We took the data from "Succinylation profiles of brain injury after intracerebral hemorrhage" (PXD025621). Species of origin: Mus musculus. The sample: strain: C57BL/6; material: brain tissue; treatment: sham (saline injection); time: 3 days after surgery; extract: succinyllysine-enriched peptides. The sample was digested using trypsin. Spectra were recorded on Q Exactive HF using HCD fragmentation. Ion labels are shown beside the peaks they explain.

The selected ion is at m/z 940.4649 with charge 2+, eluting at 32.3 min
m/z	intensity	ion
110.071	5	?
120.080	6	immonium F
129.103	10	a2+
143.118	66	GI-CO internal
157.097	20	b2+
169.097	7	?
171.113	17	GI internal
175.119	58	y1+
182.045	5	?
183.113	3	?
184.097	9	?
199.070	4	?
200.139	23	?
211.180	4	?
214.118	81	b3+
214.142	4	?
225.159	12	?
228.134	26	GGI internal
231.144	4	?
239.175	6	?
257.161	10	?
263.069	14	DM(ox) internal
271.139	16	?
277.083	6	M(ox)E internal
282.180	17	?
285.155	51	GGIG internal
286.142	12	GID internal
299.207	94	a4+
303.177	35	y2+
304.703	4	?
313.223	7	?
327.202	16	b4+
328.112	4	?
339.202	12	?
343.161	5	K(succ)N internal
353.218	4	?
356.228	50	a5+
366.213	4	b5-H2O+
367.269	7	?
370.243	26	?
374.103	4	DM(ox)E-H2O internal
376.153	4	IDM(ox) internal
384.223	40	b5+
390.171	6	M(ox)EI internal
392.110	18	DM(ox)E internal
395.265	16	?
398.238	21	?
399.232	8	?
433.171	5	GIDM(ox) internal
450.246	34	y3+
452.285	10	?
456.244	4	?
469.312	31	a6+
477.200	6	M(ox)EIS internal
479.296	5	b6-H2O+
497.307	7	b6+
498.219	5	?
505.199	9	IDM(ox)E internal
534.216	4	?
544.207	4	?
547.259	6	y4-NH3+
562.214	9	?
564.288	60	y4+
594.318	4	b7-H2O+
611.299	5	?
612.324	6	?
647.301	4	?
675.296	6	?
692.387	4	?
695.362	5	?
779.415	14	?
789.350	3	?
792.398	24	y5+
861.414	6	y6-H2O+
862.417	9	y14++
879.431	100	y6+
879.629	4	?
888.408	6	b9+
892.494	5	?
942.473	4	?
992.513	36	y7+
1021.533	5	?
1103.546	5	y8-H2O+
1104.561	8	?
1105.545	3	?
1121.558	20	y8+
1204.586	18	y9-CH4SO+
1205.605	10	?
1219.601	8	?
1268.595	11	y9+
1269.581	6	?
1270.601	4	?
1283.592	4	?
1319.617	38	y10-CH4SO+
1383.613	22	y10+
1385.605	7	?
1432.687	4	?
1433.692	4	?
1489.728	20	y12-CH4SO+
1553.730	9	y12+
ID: VGGIGIDM(ox)EISK(succ)NFQR
Match confidence: probable, 90%
Lower-ranked matches: nothing close
Matched intensity: 74%
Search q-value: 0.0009
Protein's organism: Mus musculus
Observed mass: 1878.915 Da
Specificity: one end was not made by the enzyme